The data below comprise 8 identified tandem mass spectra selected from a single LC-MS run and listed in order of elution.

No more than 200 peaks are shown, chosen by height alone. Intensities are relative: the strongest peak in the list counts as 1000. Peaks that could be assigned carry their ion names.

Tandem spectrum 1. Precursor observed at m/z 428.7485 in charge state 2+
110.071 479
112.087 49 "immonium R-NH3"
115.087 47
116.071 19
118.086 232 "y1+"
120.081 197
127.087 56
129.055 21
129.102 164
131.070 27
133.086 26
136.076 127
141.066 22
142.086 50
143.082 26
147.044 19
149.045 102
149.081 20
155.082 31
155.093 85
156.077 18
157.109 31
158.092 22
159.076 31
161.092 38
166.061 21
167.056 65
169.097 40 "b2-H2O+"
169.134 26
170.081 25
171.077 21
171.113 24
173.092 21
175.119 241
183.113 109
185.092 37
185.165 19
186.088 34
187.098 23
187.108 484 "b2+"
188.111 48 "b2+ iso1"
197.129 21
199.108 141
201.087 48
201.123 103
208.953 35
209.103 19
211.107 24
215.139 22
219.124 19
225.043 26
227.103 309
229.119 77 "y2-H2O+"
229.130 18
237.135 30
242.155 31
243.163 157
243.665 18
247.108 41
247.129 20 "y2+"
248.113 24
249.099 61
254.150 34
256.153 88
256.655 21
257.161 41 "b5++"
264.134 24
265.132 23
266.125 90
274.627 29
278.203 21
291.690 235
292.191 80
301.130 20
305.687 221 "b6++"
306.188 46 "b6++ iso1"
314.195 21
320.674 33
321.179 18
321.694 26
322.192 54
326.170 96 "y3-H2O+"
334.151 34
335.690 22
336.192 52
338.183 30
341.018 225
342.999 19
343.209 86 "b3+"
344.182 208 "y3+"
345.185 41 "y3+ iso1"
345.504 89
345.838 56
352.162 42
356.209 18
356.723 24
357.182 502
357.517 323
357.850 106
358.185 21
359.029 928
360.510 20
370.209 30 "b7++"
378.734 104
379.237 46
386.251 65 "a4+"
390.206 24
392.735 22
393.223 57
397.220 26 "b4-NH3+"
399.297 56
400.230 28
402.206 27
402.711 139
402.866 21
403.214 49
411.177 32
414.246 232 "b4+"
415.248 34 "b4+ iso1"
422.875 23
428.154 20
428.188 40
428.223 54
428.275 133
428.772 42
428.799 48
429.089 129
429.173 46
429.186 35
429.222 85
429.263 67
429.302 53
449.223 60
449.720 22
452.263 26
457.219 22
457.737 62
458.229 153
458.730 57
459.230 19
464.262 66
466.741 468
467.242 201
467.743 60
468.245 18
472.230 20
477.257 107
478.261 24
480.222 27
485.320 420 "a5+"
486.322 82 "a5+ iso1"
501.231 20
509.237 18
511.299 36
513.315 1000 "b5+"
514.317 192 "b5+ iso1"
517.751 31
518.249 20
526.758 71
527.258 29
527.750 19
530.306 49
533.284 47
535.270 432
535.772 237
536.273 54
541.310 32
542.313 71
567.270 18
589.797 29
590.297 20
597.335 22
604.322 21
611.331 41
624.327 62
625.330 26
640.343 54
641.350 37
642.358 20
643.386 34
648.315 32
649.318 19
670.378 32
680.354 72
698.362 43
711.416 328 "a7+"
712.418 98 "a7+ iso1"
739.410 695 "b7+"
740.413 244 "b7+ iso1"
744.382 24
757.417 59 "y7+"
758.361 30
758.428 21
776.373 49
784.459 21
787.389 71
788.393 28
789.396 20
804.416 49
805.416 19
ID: VSRAVPEV
Chance of being right: 99%
Lower-ranked matches: none in contention
Elemental formula: C37H65N11O12
Error: +1.2 ppm
Protein's organism: Homo sapiens
Another precursor seems to contribute: DVHQYFYRR, 3+, precursor 428.55. Ions: y1+ at 175.119 | b3+ at 352.162 | b4+ at 480.222 | y4+ at 641.350 | y5+ at 804.416

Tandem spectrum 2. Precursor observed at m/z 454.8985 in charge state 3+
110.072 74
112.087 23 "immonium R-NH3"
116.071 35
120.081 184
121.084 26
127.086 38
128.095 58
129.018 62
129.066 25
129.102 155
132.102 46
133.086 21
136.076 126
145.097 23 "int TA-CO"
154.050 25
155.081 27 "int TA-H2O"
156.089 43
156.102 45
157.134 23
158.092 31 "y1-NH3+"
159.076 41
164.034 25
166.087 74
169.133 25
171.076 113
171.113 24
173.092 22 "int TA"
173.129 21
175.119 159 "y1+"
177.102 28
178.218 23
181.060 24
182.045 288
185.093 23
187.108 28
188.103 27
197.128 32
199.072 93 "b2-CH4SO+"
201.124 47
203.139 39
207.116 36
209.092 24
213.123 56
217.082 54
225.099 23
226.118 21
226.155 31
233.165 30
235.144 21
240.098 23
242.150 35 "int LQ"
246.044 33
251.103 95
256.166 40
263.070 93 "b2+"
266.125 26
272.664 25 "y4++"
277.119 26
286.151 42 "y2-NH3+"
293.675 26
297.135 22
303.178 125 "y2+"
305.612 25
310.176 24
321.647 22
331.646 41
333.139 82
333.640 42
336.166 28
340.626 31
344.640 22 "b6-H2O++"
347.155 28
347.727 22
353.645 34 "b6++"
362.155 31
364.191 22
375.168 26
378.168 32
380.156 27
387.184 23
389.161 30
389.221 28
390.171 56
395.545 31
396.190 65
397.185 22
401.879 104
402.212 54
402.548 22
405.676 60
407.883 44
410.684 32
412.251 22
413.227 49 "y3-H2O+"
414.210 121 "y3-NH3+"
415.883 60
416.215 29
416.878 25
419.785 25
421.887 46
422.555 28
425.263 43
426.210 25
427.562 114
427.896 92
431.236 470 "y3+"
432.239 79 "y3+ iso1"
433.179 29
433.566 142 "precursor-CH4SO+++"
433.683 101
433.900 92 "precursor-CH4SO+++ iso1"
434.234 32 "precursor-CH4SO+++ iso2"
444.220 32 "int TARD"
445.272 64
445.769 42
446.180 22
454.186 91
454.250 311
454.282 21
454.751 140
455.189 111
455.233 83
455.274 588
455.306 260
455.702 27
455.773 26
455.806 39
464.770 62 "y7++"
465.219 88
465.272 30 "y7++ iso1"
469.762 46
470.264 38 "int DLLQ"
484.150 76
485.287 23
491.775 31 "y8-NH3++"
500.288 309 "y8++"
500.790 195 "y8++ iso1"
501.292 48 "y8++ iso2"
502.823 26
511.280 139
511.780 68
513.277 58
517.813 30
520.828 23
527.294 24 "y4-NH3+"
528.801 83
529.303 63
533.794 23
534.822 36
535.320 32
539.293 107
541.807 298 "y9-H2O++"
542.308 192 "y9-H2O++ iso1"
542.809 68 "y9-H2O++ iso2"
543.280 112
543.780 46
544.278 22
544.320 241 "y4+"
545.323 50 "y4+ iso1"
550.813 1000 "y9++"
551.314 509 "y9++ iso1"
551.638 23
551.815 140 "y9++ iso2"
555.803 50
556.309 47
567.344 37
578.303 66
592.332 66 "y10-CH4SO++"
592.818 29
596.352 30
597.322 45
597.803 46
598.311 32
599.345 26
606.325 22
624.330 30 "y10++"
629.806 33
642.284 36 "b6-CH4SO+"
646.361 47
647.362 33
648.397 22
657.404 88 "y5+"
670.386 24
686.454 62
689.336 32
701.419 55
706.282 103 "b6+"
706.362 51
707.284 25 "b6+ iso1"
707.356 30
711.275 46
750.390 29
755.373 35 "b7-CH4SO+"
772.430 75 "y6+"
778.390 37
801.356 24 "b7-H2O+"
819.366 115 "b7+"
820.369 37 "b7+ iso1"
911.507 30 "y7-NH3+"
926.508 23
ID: DM[Oxidation]TARDLLQQR
Chance of being right: 99%
Lower-ranked matches: none in contention
Elemental formula: C54H95N19O20S
Error: +1.1 ppm
Protein's organism: Homo sapiens

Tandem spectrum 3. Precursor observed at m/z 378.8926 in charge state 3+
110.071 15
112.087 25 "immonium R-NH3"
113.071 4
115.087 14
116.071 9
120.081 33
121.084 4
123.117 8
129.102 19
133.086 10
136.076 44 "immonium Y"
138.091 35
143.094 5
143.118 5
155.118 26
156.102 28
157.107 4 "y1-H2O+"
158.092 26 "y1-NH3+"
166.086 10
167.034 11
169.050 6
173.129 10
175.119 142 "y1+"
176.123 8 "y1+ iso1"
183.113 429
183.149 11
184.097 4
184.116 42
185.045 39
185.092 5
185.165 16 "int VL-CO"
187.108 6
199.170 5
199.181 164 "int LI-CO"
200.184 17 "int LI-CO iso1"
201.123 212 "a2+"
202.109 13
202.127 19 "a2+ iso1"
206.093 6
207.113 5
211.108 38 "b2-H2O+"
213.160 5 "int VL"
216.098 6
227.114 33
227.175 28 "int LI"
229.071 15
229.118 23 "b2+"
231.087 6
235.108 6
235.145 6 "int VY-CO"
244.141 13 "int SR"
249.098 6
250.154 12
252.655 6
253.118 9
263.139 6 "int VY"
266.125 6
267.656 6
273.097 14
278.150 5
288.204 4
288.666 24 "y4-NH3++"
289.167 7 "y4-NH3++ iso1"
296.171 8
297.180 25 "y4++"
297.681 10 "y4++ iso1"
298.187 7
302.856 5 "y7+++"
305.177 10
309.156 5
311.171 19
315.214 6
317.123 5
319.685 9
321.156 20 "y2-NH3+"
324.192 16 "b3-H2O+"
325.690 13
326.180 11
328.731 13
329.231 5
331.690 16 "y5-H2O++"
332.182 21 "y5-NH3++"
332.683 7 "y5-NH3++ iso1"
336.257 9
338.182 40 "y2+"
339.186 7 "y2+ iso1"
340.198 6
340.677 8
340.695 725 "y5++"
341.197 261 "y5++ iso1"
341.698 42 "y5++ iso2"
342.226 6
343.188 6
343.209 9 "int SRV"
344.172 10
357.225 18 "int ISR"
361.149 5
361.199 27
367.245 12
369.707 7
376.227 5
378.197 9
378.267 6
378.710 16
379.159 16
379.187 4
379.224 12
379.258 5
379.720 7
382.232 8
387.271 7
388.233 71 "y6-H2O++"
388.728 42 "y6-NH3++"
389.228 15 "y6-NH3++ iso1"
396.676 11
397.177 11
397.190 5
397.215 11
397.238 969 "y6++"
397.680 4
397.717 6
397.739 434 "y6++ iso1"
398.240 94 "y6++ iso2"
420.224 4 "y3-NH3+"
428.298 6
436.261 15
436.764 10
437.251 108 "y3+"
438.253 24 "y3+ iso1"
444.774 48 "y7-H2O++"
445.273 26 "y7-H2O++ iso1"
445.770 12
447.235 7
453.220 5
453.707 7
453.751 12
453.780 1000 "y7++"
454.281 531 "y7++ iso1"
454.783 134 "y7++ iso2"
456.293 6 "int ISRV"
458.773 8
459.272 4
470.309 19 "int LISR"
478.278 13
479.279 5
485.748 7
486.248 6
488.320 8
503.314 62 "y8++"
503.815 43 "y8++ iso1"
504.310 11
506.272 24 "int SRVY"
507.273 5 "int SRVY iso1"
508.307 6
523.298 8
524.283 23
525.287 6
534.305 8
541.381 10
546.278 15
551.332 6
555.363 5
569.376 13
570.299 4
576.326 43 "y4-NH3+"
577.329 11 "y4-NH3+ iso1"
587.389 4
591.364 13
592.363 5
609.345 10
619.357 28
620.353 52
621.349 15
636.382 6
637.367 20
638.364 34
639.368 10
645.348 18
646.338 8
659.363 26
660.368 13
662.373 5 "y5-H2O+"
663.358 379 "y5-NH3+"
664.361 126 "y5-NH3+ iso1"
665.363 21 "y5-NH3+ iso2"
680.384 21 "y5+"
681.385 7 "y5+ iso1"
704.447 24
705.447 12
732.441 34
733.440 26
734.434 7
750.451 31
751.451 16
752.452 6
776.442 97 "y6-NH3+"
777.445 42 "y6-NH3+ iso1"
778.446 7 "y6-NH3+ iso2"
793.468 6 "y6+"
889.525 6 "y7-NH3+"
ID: EVLISRVYR
Chance of being right: 99%
Lower-ranked matches: none in contention
Elemental formula: C51H87N15O14
Error: +0.2 ppm
Protein's organism: Homo sapiens

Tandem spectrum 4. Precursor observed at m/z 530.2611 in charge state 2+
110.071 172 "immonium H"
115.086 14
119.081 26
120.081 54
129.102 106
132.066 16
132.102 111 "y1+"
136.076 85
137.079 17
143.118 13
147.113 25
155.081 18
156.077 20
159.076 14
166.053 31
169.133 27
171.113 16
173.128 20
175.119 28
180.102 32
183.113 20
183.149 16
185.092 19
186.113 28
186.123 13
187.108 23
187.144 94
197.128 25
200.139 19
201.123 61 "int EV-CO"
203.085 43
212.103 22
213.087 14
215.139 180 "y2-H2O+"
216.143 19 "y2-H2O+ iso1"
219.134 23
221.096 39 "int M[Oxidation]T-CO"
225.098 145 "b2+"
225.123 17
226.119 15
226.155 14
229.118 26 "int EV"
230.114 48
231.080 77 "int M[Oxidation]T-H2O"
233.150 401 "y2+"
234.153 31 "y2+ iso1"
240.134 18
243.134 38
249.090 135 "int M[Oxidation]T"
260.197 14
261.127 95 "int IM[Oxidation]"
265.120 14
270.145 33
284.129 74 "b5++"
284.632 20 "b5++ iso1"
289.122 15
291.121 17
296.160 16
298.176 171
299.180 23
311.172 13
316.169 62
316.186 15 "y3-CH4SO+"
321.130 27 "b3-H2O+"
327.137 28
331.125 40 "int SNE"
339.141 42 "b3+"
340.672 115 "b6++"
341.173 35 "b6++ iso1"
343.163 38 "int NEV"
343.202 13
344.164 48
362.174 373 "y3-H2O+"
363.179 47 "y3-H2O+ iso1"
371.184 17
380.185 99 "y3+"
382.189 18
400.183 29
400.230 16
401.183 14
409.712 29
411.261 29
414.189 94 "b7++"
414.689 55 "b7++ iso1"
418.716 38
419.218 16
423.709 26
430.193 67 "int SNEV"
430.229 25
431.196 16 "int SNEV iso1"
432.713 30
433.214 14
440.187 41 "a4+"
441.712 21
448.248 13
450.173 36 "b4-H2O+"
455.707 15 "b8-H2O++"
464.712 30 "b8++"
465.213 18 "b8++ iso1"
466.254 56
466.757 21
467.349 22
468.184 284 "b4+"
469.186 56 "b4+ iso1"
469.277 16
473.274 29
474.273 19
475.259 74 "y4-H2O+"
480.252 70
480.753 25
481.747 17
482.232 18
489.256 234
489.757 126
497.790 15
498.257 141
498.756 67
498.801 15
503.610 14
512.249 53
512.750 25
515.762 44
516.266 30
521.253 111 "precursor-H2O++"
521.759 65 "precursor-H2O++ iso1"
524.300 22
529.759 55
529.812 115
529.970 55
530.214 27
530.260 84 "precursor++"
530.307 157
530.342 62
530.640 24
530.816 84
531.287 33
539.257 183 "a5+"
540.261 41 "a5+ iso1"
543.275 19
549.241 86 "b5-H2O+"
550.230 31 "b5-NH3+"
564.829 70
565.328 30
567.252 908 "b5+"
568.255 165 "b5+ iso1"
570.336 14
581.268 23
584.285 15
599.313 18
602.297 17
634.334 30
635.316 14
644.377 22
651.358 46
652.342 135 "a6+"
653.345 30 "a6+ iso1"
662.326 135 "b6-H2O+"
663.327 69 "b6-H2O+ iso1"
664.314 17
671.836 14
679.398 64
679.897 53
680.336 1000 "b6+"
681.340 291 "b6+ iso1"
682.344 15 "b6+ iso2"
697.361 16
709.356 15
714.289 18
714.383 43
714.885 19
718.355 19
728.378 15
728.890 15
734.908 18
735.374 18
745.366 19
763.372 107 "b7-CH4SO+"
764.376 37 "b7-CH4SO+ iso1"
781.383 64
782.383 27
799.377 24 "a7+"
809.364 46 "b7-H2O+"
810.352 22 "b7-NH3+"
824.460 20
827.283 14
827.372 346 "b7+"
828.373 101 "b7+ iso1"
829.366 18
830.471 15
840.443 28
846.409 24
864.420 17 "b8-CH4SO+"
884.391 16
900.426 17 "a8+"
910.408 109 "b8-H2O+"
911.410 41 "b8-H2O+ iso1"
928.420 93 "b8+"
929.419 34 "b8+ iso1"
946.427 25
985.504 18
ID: HSNEVIM[Oxidation]TI
Chance of being right: 99%
Lower-ranked matches: none in contention
Elemental formula: C44H74N12O16S
Error: +0.9 ppm
Protein's organism: Homo sapiens

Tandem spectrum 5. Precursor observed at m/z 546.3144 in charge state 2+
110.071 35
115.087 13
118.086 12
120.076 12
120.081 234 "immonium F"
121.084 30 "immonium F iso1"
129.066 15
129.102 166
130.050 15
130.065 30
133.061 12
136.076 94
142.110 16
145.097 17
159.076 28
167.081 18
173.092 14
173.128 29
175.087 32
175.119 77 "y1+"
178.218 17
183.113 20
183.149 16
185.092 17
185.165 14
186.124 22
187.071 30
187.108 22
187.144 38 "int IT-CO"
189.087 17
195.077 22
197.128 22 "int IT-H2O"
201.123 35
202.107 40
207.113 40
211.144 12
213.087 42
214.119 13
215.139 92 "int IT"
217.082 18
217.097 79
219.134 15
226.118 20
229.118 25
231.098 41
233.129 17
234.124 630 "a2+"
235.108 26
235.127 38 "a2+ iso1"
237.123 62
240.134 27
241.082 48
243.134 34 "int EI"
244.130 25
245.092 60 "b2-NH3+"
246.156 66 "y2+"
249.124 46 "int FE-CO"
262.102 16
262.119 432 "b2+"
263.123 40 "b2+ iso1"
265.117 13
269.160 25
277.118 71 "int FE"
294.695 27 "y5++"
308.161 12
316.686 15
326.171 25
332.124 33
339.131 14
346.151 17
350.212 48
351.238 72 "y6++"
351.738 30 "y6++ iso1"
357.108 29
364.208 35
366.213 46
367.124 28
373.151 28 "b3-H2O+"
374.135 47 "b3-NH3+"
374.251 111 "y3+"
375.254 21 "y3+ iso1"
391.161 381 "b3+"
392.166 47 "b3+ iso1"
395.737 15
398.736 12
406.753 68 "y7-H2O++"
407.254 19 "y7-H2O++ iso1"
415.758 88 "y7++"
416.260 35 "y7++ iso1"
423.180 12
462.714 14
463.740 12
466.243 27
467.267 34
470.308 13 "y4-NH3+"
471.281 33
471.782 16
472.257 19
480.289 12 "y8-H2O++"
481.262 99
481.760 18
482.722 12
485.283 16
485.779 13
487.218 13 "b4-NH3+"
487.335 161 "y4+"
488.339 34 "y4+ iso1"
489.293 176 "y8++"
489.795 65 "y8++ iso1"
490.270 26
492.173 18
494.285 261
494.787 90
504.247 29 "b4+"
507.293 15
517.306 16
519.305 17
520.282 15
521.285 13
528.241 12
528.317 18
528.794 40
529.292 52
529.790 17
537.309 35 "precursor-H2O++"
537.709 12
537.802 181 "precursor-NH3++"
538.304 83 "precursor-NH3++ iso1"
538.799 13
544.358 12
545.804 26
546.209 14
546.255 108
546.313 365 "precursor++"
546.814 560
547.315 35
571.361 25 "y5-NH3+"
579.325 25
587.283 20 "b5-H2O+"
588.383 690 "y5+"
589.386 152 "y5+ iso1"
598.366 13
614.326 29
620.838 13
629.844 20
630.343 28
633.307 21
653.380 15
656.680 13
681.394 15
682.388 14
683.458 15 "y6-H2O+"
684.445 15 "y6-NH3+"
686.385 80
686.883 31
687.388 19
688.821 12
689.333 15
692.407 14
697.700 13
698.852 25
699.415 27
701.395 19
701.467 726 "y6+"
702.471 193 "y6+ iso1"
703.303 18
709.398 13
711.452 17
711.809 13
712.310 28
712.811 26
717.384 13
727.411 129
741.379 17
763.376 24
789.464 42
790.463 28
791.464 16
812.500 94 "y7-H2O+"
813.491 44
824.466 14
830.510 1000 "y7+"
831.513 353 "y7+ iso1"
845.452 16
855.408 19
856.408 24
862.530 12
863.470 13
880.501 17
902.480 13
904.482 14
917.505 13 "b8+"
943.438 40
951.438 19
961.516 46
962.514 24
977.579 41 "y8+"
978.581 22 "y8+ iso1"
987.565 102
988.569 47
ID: NFEITIKAR
Chance of being right: 99%
Lower-ranked matches: none in contention
Elemental formula: C49H82N14O14
Error: +0.7 ppm
Protein's organism: Homo sapiens

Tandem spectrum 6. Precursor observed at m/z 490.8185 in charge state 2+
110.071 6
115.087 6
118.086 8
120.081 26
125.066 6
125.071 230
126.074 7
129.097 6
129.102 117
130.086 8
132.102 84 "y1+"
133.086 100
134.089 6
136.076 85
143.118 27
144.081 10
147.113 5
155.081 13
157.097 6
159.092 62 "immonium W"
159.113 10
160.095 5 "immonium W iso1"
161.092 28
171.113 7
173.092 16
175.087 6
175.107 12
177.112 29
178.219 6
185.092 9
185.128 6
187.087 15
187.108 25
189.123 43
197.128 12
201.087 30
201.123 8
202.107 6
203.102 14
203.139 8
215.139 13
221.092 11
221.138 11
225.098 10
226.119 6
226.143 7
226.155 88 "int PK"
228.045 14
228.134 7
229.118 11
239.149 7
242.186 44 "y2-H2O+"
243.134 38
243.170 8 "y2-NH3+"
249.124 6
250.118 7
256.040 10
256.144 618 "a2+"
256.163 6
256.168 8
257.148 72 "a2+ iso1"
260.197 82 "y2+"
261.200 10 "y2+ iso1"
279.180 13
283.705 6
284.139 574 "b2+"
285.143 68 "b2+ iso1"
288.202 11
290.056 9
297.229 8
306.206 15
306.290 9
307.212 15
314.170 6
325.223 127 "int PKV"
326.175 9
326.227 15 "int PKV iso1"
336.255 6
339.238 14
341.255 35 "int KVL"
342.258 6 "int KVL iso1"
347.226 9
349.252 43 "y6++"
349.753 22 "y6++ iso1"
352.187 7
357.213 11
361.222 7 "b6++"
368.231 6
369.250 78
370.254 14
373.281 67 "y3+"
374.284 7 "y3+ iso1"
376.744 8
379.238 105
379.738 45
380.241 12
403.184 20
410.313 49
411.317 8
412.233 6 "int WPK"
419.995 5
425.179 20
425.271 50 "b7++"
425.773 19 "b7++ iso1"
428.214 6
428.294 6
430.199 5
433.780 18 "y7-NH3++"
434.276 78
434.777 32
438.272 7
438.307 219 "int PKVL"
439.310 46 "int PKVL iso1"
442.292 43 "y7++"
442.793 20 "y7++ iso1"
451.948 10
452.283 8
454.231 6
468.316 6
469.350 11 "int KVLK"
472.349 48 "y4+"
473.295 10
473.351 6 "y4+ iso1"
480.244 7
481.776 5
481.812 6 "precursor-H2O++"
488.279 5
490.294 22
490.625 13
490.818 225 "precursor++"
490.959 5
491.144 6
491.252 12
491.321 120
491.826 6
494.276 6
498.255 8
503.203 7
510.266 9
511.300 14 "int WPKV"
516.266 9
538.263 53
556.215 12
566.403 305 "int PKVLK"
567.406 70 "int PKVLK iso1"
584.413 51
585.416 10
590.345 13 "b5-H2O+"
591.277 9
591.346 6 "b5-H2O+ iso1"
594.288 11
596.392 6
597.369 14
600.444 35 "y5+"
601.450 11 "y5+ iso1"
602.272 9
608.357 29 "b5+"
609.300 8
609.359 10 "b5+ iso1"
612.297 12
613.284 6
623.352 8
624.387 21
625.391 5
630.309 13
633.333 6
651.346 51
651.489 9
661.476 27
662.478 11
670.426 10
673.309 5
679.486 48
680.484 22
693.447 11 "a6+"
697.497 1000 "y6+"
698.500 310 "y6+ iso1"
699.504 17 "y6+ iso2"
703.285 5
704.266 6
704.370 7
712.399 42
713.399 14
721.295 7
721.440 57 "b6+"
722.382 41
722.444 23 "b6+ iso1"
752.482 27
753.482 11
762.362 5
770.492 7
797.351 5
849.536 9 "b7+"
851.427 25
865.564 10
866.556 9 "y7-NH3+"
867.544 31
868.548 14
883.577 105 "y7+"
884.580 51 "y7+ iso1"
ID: PWPKVLKI
Chance of being right: 99%
Lower-ranked matches: none in contention
Elemental formula: C50H81N11O9
Error: +0.6 ppm
Protein's organism: Homo sapiens

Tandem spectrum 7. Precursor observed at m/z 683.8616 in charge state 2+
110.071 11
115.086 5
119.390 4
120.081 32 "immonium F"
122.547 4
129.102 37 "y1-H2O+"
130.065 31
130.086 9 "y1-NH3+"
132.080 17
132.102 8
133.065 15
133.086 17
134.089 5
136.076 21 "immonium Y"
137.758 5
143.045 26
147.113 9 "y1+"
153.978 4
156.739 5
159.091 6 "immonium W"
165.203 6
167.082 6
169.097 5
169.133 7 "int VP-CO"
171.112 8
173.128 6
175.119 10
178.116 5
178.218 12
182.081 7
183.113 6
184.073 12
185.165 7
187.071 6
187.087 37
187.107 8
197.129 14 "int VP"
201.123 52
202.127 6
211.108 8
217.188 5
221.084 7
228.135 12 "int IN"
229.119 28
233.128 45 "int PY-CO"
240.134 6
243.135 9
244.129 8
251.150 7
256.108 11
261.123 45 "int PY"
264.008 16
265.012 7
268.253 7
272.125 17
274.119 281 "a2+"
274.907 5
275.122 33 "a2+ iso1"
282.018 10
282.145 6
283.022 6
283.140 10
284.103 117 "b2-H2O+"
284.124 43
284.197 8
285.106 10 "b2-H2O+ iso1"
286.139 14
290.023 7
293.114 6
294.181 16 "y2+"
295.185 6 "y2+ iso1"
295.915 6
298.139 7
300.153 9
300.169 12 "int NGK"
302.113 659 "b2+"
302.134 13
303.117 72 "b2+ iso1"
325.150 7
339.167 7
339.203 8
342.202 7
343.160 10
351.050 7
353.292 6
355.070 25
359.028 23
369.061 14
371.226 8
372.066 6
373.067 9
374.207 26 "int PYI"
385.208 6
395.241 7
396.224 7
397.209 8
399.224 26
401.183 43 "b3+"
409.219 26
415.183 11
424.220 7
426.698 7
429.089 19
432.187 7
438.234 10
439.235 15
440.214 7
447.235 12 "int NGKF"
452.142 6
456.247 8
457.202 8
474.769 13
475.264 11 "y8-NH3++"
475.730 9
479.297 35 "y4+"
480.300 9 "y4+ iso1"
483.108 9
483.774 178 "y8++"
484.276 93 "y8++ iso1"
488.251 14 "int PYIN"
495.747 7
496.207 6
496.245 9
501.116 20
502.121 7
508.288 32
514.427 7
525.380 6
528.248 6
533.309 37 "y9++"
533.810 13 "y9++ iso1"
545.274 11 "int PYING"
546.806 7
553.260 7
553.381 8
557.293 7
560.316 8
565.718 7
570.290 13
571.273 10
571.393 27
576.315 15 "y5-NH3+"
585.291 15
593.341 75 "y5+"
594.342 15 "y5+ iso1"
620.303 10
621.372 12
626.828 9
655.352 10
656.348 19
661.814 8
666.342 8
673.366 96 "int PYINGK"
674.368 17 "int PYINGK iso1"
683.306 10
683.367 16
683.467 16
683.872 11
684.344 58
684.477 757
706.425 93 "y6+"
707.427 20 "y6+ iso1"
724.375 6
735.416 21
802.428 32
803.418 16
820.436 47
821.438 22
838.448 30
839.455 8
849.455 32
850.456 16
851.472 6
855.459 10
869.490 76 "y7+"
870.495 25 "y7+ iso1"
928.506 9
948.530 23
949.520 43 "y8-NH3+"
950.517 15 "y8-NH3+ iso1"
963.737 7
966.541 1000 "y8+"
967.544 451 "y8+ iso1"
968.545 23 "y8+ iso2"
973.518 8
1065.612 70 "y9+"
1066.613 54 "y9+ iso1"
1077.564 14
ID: DWVPYINGKFK
Chance of being right: 99%
Lower-ranked matches: none in contention
Elemental formula: C67H95N15O16
Error: +0.4 ppm
Protein's organism: Homo sapiens

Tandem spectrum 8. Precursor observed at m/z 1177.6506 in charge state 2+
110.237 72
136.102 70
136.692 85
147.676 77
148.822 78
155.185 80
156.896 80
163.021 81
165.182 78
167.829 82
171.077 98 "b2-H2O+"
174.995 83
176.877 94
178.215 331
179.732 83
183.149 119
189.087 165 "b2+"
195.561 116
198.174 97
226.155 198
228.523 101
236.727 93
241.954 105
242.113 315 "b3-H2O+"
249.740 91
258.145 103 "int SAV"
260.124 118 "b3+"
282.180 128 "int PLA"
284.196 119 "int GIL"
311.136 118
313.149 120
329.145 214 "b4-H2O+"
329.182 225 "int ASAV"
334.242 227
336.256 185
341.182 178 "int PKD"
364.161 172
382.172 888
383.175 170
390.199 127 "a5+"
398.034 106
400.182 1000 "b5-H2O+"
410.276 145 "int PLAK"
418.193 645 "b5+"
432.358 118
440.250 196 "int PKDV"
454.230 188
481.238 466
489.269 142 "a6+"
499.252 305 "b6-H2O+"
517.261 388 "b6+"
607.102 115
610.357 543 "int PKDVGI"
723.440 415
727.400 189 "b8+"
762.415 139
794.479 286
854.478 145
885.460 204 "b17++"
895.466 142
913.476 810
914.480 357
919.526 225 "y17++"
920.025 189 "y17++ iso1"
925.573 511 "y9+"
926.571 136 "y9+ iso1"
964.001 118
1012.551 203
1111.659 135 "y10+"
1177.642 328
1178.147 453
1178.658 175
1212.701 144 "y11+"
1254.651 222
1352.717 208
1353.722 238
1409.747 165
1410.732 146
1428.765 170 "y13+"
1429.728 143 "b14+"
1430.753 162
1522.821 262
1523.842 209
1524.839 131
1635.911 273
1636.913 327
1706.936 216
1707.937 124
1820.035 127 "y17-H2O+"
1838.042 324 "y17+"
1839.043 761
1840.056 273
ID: STASAVPLAKTDTWPKDVGILAL
Chance of being right: 90%
Lower-ranked matches: none in contention
Elemental formula: C107H176N26O33
Error: -1.1 ppm
Protein's organism: Homo sapiens

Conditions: The sample was obtained from Homo sapiens. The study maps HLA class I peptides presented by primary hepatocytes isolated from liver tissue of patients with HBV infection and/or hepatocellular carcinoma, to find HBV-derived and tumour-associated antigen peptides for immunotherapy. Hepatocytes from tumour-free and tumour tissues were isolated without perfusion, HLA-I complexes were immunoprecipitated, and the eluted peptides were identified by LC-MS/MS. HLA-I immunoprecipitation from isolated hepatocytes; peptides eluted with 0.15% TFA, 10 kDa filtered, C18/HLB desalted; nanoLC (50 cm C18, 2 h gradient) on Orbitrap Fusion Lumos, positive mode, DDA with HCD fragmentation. The sample: extract: HLA-I bound peptides (immunoprecipitation). The peptides under study were measured in the absence of a protease digestion step. The instrument in this experiment was Orbitrap Fusion Lumos; ions were fragmented by HCD.